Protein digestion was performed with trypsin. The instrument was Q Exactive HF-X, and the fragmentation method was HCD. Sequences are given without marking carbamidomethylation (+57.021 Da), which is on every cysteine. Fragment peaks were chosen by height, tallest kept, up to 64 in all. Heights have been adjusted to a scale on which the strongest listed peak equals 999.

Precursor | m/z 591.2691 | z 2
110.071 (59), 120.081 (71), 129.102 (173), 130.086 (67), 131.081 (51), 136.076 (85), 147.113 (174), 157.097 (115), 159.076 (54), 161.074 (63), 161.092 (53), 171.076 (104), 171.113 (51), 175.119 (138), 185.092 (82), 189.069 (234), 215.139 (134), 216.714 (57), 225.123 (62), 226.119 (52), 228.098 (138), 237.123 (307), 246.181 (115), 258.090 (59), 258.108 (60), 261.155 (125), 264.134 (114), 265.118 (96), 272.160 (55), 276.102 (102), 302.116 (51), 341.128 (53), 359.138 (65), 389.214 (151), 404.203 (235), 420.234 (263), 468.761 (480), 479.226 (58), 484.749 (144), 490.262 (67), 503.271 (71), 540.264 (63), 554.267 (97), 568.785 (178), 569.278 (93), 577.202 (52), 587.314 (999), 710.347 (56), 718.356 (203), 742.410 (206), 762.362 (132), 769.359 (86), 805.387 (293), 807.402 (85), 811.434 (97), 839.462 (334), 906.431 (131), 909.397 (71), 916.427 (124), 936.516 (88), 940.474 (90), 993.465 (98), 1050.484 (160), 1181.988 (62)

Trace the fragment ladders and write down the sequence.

Precursor at m/z 591.2691 and 2+, hence neutral mass 1180.524 Da.

In the y series, reading runs from the C-terminus and begins at water plus a proton (19.018):
y1 147.113: +128.095 = K
y 261.155: +114.042 = perhaps N, or G + G
y 389.214: +128.059 = a gap, perhaps Q, or A + G
y 490.262: +101.048 = T
y 587.314: +97.052 = P
y 718.356: +131.042 = M
y 805.387: +87.031 = S
y 906.431: +101.044 = T
y 993.465: +87.034 = S
y 1050.484: +57.019 = G
Subtracting the last y ion from MH+: 131.05 = M

b ions: N-terminus first, starting mass one proton (1.007):
b2 189.069: +188.062 = a gap, perhaps G + M, or S + T
b3 276.102: +87.033 = S

From these steps alone: MGSTSMPT<gap 128.059><gap 114.042>K.

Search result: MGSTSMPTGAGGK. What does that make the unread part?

Gap 128.059 -> GA (128.059)
Gap 114.042 -> GG (114.043)
Calculated mass 1180.522 Da; observed 1180.524 Da.

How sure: high, 99%
Ions assigned: y1-H2O (129.102) | y1-NH3 (130.086) | y1 (147.113) | a2 (161.074) | b2 (189.069) | y6-NH3++ (237.123) | b3-H2O (258.090) | y3 (261.155) | b3 (276.102) | b4-H2O (359.138) | y5 (389.214) | y6 (490.262) | y7 (587.314) | y8 (718.356) | y9 (805.387) | y10 (906.431) | y11 (993.465) | y12 (1050.484)